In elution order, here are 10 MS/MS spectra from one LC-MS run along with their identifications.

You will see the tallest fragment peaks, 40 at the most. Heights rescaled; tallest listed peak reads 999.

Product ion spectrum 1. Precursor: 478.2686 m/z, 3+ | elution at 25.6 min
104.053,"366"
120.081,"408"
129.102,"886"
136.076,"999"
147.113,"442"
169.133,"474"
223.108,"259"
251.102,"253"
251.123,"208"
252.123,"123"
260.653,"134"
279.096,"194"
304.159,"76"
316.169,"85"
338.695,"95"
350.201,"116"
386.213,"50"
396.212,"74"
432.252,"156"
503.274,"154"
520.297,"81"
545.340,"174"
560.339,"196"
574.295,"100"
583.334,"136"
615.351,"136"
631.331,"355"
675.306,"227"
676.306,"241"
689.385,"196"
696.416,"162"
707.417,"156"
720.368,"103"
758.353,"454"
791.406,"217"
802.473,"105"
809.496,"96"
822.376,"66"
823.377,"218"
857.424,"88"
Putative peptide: FRQAQLEEGKVK
How sure: good
Formula: C63H105N19O19 | Intensity explained: 31% | Observed mass: 1431.784 Da | Residues the ladder does not order: F1-A4, E8-V11
What each peak is:
104.053,"366" [n/a]
120.081,"408" [immonium F]
129.102,"886" [y1-H2O]
136.076,"999" [n/a]
147.113,"442" [y1]
169.133,"474" [n/a]
223.108,"259" [n/a]
251.102,"253" [n/a]
251.123,"208" [n/a]
252.123,"123" [n/a]
260.653,"134" [n/a]
279.096,"194" [n/a]
304.159,"76" [n/a]
316.169,"85" [b5 2+]
338.695,"95" [n/a]
350.201,"116" [n/a]
386.213,"50" [n/a]
396.212,"74" [n/a]
432.252,"156" [n/a]
503.274,"154" [b4]
520.297,"81" [n/a]
545.340,"174" [n/a]
560.339,"196" [y5]
574.295,"100" [n/a]
583.334,"136" [n/a]
615.351,"136" [n/a]
631.331,"355" [b5]
675.306,"227" [n/a]
676.306,"241" [n/a]
689.385,"196" [y6]
696.416,"162" [n/a]
707.417,"156" [n/a]
720.368,"103" [n/a]
758.353,"454" [n/a]
791.406,"217" [n/a]
802.473,"105" [y7]
809.496,"96" [n/a]
822.376,"66" [n/a]
823.377,"218" [n/a]
857.424,"88" [n/a]

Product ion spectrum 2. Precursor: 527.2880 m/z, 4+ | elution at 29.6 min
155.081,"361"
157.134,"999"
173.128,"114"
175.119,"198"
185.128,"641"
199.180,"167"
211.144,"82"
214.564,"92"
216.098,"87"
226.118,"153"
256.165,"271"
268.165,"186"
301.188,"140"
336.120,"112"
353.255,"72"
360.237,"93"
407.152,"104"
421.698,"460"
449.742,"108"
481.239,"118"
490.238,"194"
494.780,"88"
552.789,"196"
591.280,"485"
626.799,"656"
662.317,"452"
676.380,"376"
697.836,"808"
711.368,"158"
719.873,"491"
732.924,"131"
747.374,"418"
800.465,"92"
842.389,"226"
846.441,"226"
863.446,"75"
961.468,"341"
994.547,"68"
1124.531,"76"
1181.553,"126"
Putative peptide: GPLLSTVSQTQGHTAAQKGPK
How sure: good
Formula: C90H152N28O30 | Intensity explained: 15% | Species: Mus musculus | Observed mass: 2105.123 Da | Residues the ladder does not order: G1-P2, S5-V7, S8-Q11, G12-H13, T14-K18, G19-K21
What each peak is:
155.081,"361" [b2]
157.134,"999" [n/a]
173.128,"114" [n/a]
175.119,"198" [n/a]
185.128,"641" [n/a]
199.180,"167" [n/a]
211.144,"82" [n/a]
214.564,"92" [n/a]
216.098,"87" [n/a]
226.118,"153" [n/a]
256.165,"271" [n/a]
268.165,"186" [b3]
301.188,"140" [y3]
336.120,"112" [n/a]
353.255,"72" [n/a]
360.237,"93" [n/a]
407.152,"104" [n/a]
421.698,"460" [n/a]
449.742,"108" [n/a]
481.239,"118" [n/a]
490.238,"194" [n/a]
494.780,"88" [n/a]
552.789,"196" [n/a]
591.280,"485" [n/a]
626.799,"656" [n/a]
662.317,"452" [n/a]
676.380,"376" [n/a]
697.836,"808" [n/a]
711.368,"158" [y14-NH3 2+]
719.873,"491" [y14 2+]
732.924,"131" [n/a]
747.374,"418" [n/a]
800.465,"92" [y8]
842.389,"226" [n/a]
846.441,"226" [n/a]
863.446,"75" [y17 2+]
961.468,"341" [n/a]
994.547,"68" [y10]
1124.531,"76" [n/a]
1181.553,"126" [n/a]
Another precursor seems to contribute: ALAAAGYDVEKNNSR (3+), giving y1 (175.12); b2 (185.13); b3 (256.17); y4 (490.24); y6 (747.37); y7 (846.44); b10 (961.47); y9 (1124.53); y10 (1181.55)

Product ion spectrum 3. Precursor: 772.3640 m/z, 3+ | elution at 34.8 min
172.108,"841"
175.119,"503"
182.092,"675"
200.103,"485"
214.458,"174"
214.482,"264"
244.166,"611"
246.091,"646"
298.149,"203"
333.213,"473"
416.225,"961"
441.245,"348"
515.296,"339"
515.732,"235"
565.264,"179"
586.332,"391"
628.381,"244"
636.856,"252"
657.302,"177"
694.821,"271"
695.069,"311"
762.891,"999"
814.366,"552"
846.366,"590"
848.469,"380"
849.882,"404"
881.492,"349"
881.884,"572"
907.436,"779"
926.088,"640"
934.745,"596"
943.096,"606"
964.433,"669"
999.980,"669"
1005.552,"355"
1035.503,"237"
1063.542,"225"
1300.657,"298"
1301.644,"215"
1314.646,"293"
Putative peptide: GGMAGQGSFAHGGHSQGYIVPSGR
How sure: good
Formula: C98H147N33O31S | Intensity explained: 35% | Species: Mus musculus | Observed mass: 2314.070 Da | Residues the ladder does not order: G1-M3, G5-Q6, G7-H11, G12-H14, S15-Q16, G17-Y18, P21-G23
What each peak is:
172.108,"841" [n/a]
175.119,"503" [y1]
182.092,"675" [n/a]
200.103,"485" [y4-NH3 2+]
214.458,"174" [n/a]
214.482,"264" [n/a]
244.166,"611" [n/a]
246.091,"646" [b3]
298.149,"203" [n/a]
333.213,"473" [n/a]
416.225,"961" [y4]
441.245,"348" [n/a]
515.296,"339" [y5]
515.732,"235" [n/a]
565.264,"179" [n/a]
586.332,"391" [n/a]
628.381,"244" [y6]
636.856,"252" [n/a]
657.302,"177" [n/a]
694.821,"271" [n/a]
695.069,"311" [n/a]
762.891,"999" [n/a]
814.366,"552" [n/a]
846.366,"590" [b10-H2O]
848.469,"380" [y8]
849.882,"404" [n/a]
881.492,"349" [n/a]
881.884,"572" [n/a]
907.436,"779" [y18 2+]
926.088,"640" [n/a]
934.745,"596" [n/a]
943.096,"606" [n/a]
964.433,"669" [n/a]
999.980,"669" [y20 2+]
1005.552,"355" [n/a]
1035.503,"237" [y21 2+]
1063.542,"225" [y10]
1300.657,"298" [n/a]
1301.644,"215" [n/a]
1314.646,"293" [y13]

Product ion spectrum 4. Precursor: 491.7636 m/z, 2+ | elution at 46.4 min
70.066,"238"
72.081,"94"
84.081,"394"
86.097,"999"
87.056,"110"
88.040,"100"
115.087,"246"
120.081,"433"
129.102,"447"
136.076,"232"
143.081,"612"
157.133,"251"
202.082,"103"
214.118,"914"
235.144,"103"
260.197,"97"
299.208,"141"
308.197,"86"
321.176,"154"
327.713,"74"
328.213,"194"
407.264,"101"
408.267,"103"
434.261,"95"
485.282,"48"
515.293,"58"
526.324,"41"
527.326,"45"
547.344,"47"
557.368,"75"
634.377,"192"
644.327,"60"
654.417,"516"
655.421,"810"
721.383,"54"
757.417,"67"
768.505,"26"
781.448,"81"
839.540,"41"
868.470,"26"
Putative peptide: NSFSILSSK
How sure: firm
Formula: C43H71N11O15 | Intensity explained: 36% | Species: Mus musculus | Observed mass: 981.513 Da | Residues the ladder does not order: S7-K9
What each peak is:
70.066,"238" [n/a]
72.081,"94" [n/a]
84.081,"394" [immonium K-NH3]
86.097,"999" [immonium L/I]
87.056,"110" [a1]
88.040,"100" [n/a]
115.087,"246" [n/a]
120.081,"433" [immonium F]
129.102,"447" [y1-H2O]
136.076,"232" [n/a]
143.081,"612" [n/a]
157.133,"251" [n/a]
202.082,"103" [b2]
214.118,"914" [n/a]
235.144,"103" [n/a]
260.197,"97" [n/a]
299.208,"141" [n/a]
308.197,"86" [n/a]
321.176,"154" [y3]
327.713,"74" [n/a]
328.213,"194" [n/a]
407.264,"101" [n/a]
408.267,"103" [n/a]
434.261,"95" [y4]
485.282,"48" [n/a]
515.293,"58" [n/a]
526.324,"41" [n/a]
527.326,"45" [n/a]
547.344,"47" [y5]
557.368,"75" [n/a]
634.377,"192" [y6]
644.327,"60" [n/a]
654.417,"516" [n/a]
655.421,"810" [n/a]
721.383,"54" [n/a]
757.417,"67" [n/a]
768.505,"26" [n/a]
781.448,"81" [y7]
839.540,"41" [n/a]
868.470,"26" [y8]

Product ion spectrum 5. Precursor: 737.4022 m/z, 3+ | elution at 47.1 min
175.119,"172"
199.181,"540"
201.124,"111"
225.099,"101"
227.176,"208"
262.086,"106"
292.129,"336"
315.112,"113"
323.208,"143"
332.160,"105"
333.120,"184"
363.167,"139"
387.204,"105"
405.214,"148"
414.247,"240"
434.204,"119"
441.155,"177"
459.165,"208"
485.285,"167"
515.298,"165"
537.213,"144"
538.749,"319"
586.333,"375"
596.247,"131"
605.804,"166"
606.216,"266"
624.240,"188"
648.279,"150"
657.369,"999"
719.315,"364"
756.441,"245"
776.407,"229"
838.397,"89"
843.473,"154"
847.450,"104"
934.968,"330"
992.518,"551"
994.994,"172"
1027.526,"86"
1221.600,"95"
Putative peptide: LIPPKPSSQGFTNSVAATPAAR
How sure: good
Formula: C98H160N28O30 | Intensity explained: 46% | Species: Mus musculus | Observed mass: 2209.185 Da | Residues the ladder does not order: P3-N13, P19-A21
What each peak is:
175.119,"172" [y1]
199.181,"540" [a2]
201.124,"111" [n/a]
225.099,"101" [n/a]
227.176,"208" [b2]
262.086,"106" [n/a]
292.129,"336" [n/a]
315.112,"113" [n/a]
323.208,"143" [internal PPK]
332.160,"105" [n/a]
333.120,"184" [n/a]
363.167,"139" [internal FTN]
387.204,"105" [n/a]
405.214,"148" [n/a]
414.247,"240" [y4]
434.204,"119" [internal QGFT]
441.155,"177" [n/a]
459.165,"208" [n/a]
485.285,"167" [n/a]
515.298,"165" [y5]
537.213,"144" [n/a]
538.749,"319" [n/a]
586.333,"375" [y6]
596.247,"131" [n/a]
605.804,"166" [n/a]
606.216,"266" [n/a]
624.240,"188" [n/a]
648.279,"150" [n/a]
657.369,"999" [y7]
719.315,"364" [n/a]
756.441,"245" [y8]
776.407,"229" [n/a]
838.397,"89" [n/a]
843.473,"154" [y9]
847.450,"104" [n/a]
934.968,"330" [n/a]
992.518,"551" [y20 2+]
994.994,"172" [n/a]
1027.526,"86" [n/a]
1221.600,"95" [n/a]

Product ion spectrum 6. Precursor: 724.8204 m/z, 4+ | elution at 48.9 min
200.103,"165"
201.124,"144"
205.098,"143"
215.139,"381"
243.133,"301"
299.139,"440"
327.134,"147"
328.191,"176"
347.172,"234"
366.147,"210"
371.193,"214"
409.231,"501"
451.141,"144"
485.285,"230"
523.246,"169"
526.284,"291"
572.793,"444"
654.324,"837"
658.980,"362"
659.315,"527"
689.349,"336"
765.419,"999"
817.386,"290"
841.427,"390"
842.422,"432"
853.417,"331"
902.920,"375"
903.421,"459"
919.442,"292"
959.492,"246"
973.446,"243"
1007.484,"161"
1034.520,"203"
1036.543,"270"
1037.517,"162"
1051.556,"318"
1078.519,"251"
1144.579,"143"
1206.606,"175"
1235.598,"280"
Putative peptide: VCYYYDGDIGNYYYGQGHPMKPHR
How sure: good
Formula: C132H178N34O37S2 | Intensity explained: 36% | Species: Mus musculus | Observed mass: 2895.252 Da | Residues the ladder does not order: V1-Y3, Y4-I9, G10-N11, G15-Q16, G17-H18, P19-K21, P22-R24
What each peak is:
200.103,"165" [n/a]
201.124,"144" [n/a]
205.098,"143" [n/a]
215.139,"381" [n/a]
243.133,"301" [n/a]
299.139,"440" [n/a]
327.134,"147" [n/a]
328.191,"176" [n/a]
347.172,"234" [n/a]
366.147,"210" [b3]
371.193,"214" [n/a]
409.231,"501" [y3]
451.141,"144" [n/a]
485.285,"230" [n/a]
523.246,"169" [n/a]
526.284,"291" [n/a]
572.793,"444" [y10 2+]
654.324,"837" [y11 2+]
658.980,"362" [n/a]
659.315,"527" [n/a]
689.349,"336" [n/a]
765.419,"999" [y6]
817.386,"290" [y13 2+]
841.427,"390" [n/a]
842.422,"432" [n/a]
853.417,"331" [n/a]
902.920,"375" [y15 2+]
903.421,"459" [y15 2+ iso1]
919.442,"292" [n/a]
959.492,"246" [y8]
973.446,"243" [n/a]
1007.484,"161" [n/a]
1034.520,"203" [n/a]
1036.543,"270" [n/a]
1037.517,"162" [n/a]
1051.556,"318" [n/a]
1078.519,"251" [n/a]
1144.579,"143" [y10]
1206.606,"175" [n/a]
1235.598,"280" [n/a]

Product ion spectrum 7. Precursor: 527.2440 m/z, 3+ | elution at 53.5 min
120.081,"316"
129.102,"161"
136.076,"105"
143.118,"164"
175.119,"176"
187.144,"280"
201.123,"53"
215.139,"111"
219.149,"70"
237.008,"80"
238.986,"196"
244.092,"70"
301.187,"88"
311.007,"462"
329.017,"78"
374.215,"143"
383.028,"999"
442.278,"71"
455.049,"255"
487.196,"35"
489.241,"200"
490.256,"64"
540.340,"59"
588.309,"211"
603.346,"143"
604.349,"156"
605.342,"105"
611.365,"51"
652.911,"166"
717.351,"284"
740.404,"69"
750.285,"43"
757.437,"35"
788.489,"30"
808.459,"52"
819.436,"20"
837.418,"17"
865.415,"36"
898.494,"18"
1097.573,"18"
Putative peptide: MDQFGNGLEVDQAR
How sure: good
Formula: C65H102N20O24S | Intensity explained: 24% | Species: Mus musculus | Observed mass: 1578.710 Da | Residues the ladder does not order: M1-G7, Q12-A13
What each peak is:
120.081,"316" [immonium F]
129.102,"161" [n/a]
136.076,"105" [n/a]
143.118,"164" [n/a]
175.119,"176" [y1]
187.144,"280" [n/a]
201.123,"53" [n/a]
215.139,"111" [n/a]
219.149,"70" [n/a]
237.008,"80" [n/a]
238.986,"196" [n/a]
244.092,"70" [n/a]
301.187,"88" [n/a]
311.007,"462" [n/a]
329.017,"78" [n/a]
374.215,"143" [y3]
383.028,"999" [n/a]
442.278,"71" [n/a]
455.049,"255" [n/a]
487.196,"35" [n/a]
489.241,"200" [y4]
490.256,"64" [n/a]
540.340,"59" [n/a]
588.309,"211" [y5]
603.346,"143" [n/a]
604.349,"156" [n/a]
605.342,"105" [n/a]
611.365,"51" [n/a]
652.911,"166" [n/a]
717.351,"284" [y6]
740.404,"69" [n/a]
750.285,"43" [b7]
757.437,"35" [n/a]
788.489,"30" [n/a]
808.459,"52" [n/a]
819.436,"20" [n/a]
837.418,"17" [n/a]
865.415,"36" [n/a]
898.494,"18" [n/a]
1097.573,"18" [n/a]

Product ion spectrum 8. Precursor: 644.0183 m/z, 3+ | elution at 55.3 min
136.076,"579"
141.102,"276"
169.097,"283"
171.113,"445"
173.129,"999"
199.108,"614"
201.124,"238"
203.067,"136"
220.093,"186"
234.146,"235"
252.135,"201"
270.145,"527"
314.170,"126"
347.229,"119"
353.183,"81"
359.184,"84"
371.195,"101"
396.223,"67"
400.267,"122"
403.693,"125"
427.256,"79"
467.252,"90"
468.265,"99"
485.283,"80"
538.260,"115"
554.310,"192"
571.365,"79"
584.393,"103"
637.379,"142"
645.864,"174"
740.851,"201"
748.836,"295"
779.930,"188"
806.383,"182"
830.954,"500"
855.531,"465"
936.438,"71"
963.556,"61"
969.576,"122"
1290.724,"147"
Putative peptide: TPAPATTPSHNPLANILSK
How sure: good
Formula: C85H140N24O27 | Intensity explained: 65% | Species: Mus musculus | Observed mass: 1929.033 Da | Residues the ladder does not order: T1-P2, P4-T7, P8-H10, P12-I16, S18-K19
What each peak is:
136.076,"579" [n/a]
141.102,"276" [internal PA-CO]
169.097,"283" [internal PA]
171.113,"445" [a2]
173.129,"999" [internal LS-CO]
199.108,"614" [b2]
201.124,"238" [internal LS]
203.067,"136" [n/a]
220.093,"186" [n/a]
234.146,"235" [y2]
252.135,"201" [b3-H2O]
270.145,"527" [b3]
314.170,"126" [n/a]
347.229,"119" [y3]
353.183,"81" [n/a]
359.184,"84" [n/a]
371.195,"101" [internal PATT]
396.223,"67" [internal NPLA]
400.267,"122" [n/a]
403.693,"125" [n/a]
427.256,"79" [n/a]
467.252,"90" [n/a]
468.265,"99" [n/a]
485.283,"80" [n/a]
538.260,"115" [b11 2+]
554.310,"192" [y16 3+]
571.365,"79" [n/a]
584.393,"103" [n/a]
637.379,"142" [n/a]
645.864,"174" [y12 2+]
740.851,"201" [n/a]
748.836,"295" [n/a]
779.930,"188" [n/a]
806.383,"182" [n/a]
830.954,"500" [y16 2+]
855.531,"465" [y8]
936.438,"71" [n/a]
963.556,"61" [n/a]
969.576,"122" [y9]
1290.724,"147" [y12]

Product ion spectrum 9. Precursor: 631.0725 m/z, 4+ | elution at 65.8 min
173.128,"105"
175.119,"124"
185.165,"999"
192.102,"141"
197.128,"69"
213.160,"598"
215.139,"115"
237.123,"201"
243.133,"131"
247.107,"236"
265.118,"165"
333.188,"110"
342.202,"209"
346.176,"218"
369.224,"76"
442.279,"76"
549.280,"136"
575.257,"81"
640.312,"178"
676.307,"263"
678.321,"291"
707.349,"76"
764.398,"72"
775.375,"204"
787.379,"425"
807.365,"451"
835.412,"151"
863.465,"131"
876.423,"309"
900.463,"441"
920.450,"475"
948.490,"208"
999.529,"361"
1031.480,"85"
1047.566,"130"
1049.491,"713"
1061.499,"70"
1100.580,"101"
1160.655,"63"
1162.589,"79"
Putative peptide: IVGAPMHDLLLWNNATVTTCHSK
How sure: good
Formula: C111H177N31O32S2 | Intensity explained: 33% | Species: Mus musculus | Observed mass: 2520.261 Da | Residues the ladder does not order: I1-V2, G3-L10, W12-N13, N14-A15, T19-K23
What each peak is:
173.128,"105" [n/a]
175.119,"124" [n/a]
185.165,"999" [a2]
192.102,"141" [n/a]
197.128,"69" [n/a]
213.160,"598" [b2]
215.139,"115" [n/a]
237.123,"201" [n/a]
243.133,"131" [n/a]
247.107,"236" [n/a]
265.118,"165" [n/a]
333.188,"110" [n/a]
342.202,"209" [internal DLL]
346.176,"218" [n/a]
369.224,"76" [n/a]
442.279,"76" [n/a]
549.280,"136" [n/a]
575.257,"81" [y5]
640.312,"178" [n/a]
676.307,"263" [y6]
678.321,"291" [n/a]
707.349,"76" [internal PMHDLL]
764.398,"72" [n/a]
775.375,"204" [y7]
787.379,"425" [n/a]
807.365,"451" [n/a]
835.412,"151" [n/a]
863.465,"131" [n/a]
876.423,"309" [y8]
900.463,"441" [n/a]
920.450,"475" [n/a]
948.490,"208" [n/a]
999.529,"361" [n/a]
1031.480,"85" [n/a]
1047.566,"130" [b10]
1049.491,"713" [n/a]
1061.499,"70" [y10]
1100.580,"101" [n/a]
1160.655,"63" [b11]
1162.589,"79" [n/a]

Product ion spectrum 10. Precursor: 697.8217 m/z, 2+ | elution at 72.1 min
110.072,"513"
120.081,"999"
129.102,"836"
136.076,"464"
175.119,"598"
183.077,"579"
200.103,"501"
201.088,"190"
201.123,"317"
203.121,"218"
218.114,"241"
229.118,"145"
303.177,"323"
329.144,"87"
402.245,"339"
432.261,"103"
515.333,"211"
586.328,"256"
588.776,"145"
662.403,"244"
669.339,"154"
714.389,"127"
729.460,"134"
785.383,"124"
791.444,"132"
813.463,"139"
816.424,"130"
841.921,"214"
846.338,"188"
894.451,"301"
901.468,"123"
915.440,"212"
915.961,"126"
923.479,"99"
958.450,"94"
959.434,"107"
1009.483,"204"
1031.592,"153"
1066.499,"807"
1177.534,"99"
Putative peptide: (ac)-SAQGDCEFLVQR
How sure: firm
Formula: C58H91N17O21S | Intensity explained: 52% | Species: Mus musculus | Observed mass: 1393.629 Da | Residues the ladder does not order: S1-A2
What each peak is:
110.072,"513" [n/a]
120.081,"999" [immonium F]
129.102,"836" [n/a]
136.076,"464" [n/a]
175.119,"598" [y1]
183.077,"579" [b2-H2O]
200.103,"501" [internal AQ]
201.088,"190" [b2]
201.123,"317" [n/a]
203.121,"218" [n/a]
218.114,"241" [n/a]
229.118,"145" [n/a]
303.177,"323" [y2]
329.144,"87" [b3]
402.245,"339" [y3]
432.261,"103" [n/a]
515.333,"211" [y4]
586.328,"256" [n/a]
588.776,"145" [y10-H2O 2+]
662.403,"244" [y5]
669.339,"154" [n/a]
714.389,"127" [n/a]
729.460,"134" [n/a]
785.383,"124" [n/a]
791.444,"132" [y6]
813.463,"139" [n/a]
816.424,"130" [n/a]
841.921,"214" [n/a]
846.338,"188" [n/a]
894.451,"301" [y7]
901.468,"123" [n/a]
915.440,"212" [n/a]
915.961,"126" [n/a]
923.479,"99" [n/a]
958.450,"94" [n/a]
959.434,"107" [n/a]
1009.483,"204" [y8]
1031.592,"153" [n/a]
1066.499,"807" [y9]
1177.534,"99" [y10-NH3]

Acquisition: This sample is of Mus musculus origin. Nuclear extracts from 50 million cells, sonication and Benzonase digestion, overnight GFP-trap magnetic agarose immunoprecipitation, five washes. Recorded for this sample: material: nuclear extract; extract: GFP-trap immunoprecipitate. Digestion enzyme: trypsin. Which instrument and fragmentation? Q Exactive HF-X and HCD.